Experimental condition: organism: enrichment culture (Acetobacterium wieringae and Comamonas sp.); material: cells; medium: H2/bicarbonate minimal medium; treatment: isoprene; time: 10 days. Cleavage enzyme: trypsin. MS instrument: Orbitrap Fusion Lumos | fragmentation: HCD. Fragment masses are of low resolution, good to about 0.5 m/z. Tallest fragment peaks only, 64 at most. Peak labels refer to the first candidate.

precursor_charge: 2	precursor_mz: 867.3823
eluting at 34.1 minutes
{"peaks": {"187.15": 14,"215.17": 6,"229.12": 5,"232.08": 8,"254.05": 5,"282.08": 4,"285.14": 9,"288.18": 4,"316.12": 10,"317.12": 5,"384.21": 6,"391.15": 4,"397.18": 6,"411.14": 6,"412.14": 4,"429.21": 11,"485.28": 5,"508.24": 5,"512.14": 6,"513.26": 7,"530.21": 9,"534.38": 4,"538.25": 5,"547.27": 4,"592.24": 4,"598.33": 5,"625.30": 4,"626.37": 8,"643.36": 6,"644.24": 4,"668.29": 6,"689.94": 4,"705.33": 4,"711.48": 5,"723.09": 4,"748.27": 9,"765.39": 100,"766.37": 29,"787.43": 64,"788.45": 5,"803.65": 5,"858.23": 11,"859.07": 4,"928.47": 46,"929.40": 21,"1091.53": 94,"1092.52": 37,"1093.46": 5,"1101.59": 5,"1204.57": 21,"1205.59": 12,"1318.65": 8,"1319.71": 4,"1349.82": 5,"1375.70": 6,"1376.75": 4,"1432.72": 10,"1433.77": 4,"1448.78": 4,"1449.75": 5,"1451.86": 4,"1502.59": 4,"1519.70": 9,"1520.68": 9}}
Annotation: 187.15 is a2 | 232.08 is y2 | 285.14 is b3-NH3 | 508.24 is y4 | 512.14 is b6-H2O | 513.26 is b6-NH3 | 530.21 is b6 | 625.30 is b7-H2O | 626.37 is b7-NH3 | 643.36 is b7 | 668.29 is y5 | 748.27 is y6-NH3 | 765.39 is y6 | 766.37 is y6 13C | 858.23 is precursor-H2O²⁺ | 928.47 is y7 | 929.40 is y7 13C | 1091.53 is y8 | 1092.52 is y8 13C | 1204.57 is y9 | 1205.59 is y9 13C | 1318.65 is y10 | 1319.71 is y10 13C | 1375.70 is y11 | 1376.75 is y11 13C | 1432.72 is y12 | 1433.77 is y12 13C | 1519.70 is y13 | 1520.68 is y13 13C
What it could be: {"DVSGGNIYYPC(cam)FEGR": 0.99}
Elemental formula: C76H108N20O25S | Theoretical neutral mass: 1732.7515 Da | Precursor error: -0.8 ppm | Intensity explained: 69% | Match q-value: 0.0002 | Precursor neutral mass: 1732.750 Da | Order not fixed by the main ion series: D1-V2, F12-E13, G14-R15